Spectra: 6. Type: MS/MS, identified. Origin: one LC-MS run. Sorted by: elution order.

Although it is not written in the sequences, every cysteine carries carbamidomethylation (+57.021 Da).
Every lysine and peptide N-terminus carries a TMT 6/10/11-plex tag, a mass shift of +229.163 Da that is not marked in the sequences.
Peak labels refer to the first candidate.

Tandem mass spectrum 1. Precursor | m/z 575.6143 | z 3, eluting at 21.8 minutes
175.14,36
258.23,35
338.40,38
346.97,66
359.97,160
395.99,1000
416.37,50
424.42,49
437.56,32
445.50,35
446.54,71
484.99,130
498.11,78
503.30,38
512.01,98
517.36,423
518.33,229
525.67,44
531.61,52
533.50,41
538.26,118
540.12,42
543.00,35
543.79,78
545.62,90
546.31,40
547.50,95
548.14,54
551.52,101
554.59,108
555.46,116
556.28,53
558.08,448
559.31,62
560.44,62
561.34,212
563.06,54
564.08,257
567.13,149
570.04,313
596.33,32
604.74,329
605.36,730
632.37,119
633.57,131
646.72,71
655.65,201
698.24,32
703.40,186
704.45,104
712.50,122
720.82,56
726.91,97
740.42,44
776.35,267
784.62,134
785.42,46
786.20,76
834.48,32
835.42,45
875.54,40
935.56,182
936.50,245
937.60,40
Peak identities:
| m/z | ion |
|---|---|
| 175.14 | y1 +R |
| 416.37 | y3 +LQ |
| 517.36 | y4 +T |
| 632.37 | y5 +D |
| 703.40 | y6 +A |
| 834.48 | y7 +M |
| 935.56 | y8 +T |
| 258.23 | b2^2+ +RE |
| 395.99 | b4^2+ +CD |
| 512.01 | b6^2+ +TM |
| 547.50 | b7^2+ +A |
| 604.74 | b8^2+ +D |
| 655.65 | b9^2+ +T |
| 776.35 | b11^2+ +LQ |
| 538.26 | b7-H2O^2+ |
| 570.04 | p-H2O^3+ |
| 704.45 | y6 13C |
Putative IDs:
* RECDTMADTLQR - 99%

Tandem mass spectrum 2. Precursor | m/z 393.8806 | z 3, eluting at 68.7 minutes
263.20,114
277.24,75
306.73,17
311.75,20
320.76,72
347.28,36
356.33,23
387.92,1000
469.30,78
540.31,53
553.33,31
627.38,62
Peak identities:
| m/z | ion |
|---|---|
| 469.30 | y3 +FFR |
| 540.31 | y4 +A |
| 627.38 | y5 +S |
| 553.33 | b2 +WH |
| 277.24 | b2^2+ |
| 320.76 | b3^2+ +S |
| 356.33 | b4^2+ +A |
| 347.28 | b4-H2O^2+ |
| 387.92 | p-H2O^3+ |
Putative IDs:
* WHSAFFR - 98%

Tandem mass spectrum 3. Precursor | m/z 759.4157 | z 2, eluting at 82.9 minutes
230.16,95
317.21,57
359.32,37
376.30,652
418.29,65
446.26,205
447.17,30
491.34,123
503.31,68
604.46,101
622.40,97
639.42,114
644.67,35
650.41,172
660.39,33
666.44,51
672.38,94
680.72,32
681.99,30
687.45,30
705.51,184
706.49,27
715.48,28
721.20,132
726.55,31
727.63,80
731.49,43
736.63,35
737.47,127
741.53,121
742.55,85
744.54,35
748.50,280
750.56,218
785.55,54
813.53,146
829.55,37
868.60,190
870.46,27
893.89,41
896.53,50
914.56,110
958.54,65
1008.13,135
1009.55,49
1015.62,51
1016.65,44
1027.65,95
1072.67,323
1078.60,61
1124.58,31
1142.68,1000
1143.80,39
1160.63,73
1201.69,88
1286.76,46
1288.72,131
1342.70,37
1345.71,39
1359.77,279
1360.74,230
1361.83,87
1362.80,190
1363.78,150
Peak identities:
| m/z | ion |
|---|---|
| 376.30 | y1 +K |
| 491.34 | y2 +D |
| 604.46 | y3 +I |
| 705.51 | y4 +T |
| 868.60 | y5 +Y |
| 1015.62 | y6 +F |
| 1072.67 | y7 +G |
| 1201.69 | y8 +E |
| 317.21 | b1 +S |
| 446.26 | b2 +E |
| 503.31 | b3 +G |
| 650.41 | b4 +F |
| 813.53 | b5 +Y |
| 914.56 | b6 +T |
| 1027.65 | b7 +I |
| 1142.68 | b8 +D |
| 359.32 | y1-NH3 |
| 687.45 | y4-H2O |
| 896.53 | b6-H2O |
| 1009.55 | b7-H2O |
| 1124.58 | b8-H2O |
| 418.29 | a2 |
| 622.40 | a4 |
| 785.55 | a5 |
| 750.56 | p-H2O^2+ |
| 447.17 | b2 13C |
| 706.49 | y4 13C |
| 1143.80 | b8 13C |
Putative IDs:
* SEGFYTIDK - 99%

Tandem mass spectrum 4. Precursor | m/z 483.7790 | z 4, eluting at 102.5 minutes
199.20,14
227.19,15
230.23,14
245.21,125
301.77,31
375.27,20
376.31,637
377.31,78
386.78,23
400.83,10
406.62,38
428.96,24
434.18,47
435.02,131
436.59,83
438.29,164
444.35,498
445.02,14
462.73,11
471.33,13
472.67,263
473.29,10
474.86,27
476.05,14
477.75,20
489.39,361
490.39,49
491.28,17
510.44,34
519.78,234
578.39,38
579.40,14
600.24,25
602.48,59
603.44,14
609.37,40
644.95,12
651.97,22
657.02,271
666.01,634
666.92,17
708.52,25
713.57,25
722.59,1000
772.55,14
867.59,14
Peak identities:
| m/z | ion |
|---|---|
| 376.31 | y1 +K |
| 489.39 | y2 +L |
| 245.21 | y2^2+ |
| 602.48 | y3 +L |
| 301.77 | y3^2+ |
| 609.37 | b9^2+ |
| 666.01 | b10^2+ +L |
| 444.35 | b10^3+ |
| 722.59 | b11^2+ +L |
| 519.78 | b12^3+ +L |
| 657.02 | b10-H2O^2+ |
| 713.57 | b11-H2O^2+ |
| 377.31 | y1 13C |
| 490.39 | y2 13C |
| 603.44 | y3 13C |
Putative IDs:
* GHFYMHAGSLLLK - 95%

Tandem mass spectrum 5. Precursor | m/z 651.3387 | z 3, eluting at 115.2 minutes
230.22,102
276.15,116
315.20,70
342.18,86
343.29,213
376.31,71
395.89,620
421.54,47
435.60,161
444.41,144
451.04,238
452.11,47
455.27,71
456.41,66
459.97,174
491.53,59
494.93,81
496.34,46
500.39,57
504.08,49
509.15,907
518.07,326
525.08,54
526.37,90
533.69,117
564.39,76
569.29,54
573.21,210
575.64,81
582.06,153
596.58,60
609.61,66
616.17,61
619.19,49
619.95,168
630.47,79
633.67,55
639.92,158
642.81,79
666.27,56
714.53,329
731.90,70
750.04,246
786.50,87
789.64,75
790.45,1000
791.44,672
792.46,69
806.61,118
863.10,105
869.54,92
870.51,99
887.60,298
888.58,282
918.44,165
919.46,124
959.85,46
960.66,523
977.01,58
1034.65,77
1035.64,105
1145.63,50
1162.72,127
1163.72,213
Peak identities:
| m/z | ion |
|---|---|
| 564.39 | y4 |
| 790.45 | y6 +PE |
| 395.89 | y6^2+ |
| 918.44 | y7 +Q |
| 459.97 | y7^2+ |
| 533.69 | y8^2+ +F |
| 343.29 | b1 +L |
| 456.41 | b2 +I |
| 786.50 | b5 +TND |
| 887.60 | b6 +T |
| 444.41 | b6^2+ |
| 1034.65 | b7 +F |
| 518.07 | b7^2+ |
| 1162.72 | b8 +Q |
| 582.06 | b8^2+ |
| 630.47 | b9^2+ +P |
| 869.54 | b6-H2O |
| 870.51 | b6-NH3 |
| 509.15 | b7-H2O^2+ |
| 1145.63 | b8-NH3 |
| 919.46 | y7 13C |
Putative IDs:
* LITNDTFQPEIM[+15.9949]ER - 99%

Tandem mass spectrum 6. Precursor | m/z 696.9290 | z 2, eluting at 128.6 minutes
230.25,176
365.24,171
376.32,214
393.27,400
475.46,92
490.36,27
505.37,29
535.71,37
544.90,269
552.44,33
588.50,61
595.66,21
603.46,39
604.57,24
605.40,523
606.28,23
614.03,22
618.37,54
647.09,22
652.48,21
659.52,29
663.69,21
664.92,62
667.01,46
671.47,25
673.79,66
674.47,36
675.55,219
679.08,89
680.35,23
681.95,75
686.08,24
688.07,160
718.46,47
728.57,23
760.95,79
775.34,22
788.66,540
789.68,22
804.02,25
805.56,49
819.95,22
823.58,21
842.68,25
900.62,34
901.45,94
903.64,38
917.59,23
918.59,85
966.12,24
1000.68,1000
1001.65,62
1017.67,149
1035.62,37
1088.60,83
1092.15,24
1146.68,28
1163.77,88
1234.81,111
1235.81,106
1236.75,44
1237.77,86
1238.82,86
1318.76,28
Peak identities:
| m/z | ion |
|---|---|
| 376.32 | y1 +K |
| 475.46 | y2 +V |
| 588.50 | y3 +L |
| 675.55 | y4 +S |
| 788.66 | y5 +L |
| 903.64 | y6 +D |
| 1000.68 | y7 +P |
| 393.27 | b1 +Y |
| 490.36 | b2 +P |
| 605.40 | b3 +D |
| 718.46 | b4 +L |
| 805.56 | b5 +S |
| 918.59 | b6 +L |
| 1017.67 | b7 +V |
| 900.62 | b6-H2O |
| 365.24 | a1 |
| 688.07 | p-H2O^2+ |
| 606.28 | b3 13C |
| 789.68 | y5 13C |
| 1001.65 | y7 13C |
Putative IDs:
* YPDLSLVK - 99%

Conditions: The biological source of the sample is Homo sapiens. The sample: run type: fraction series; strain: Jurkat; material: cells; health: T-cell acute lymphoblastic leukemia cell line; time: 4 hours; tmt channels: vehicle (DMSO) x3, ALV1 1 µM, ALV2 1 µM; fraction: 16. Proteins were proteolysed with trypsin. The peptide ions were fragmented by CID; the mass spectrometer was Orbitrap Fusion Lumos. Fragment masses are of low resolution, good to about 0.5 m/z.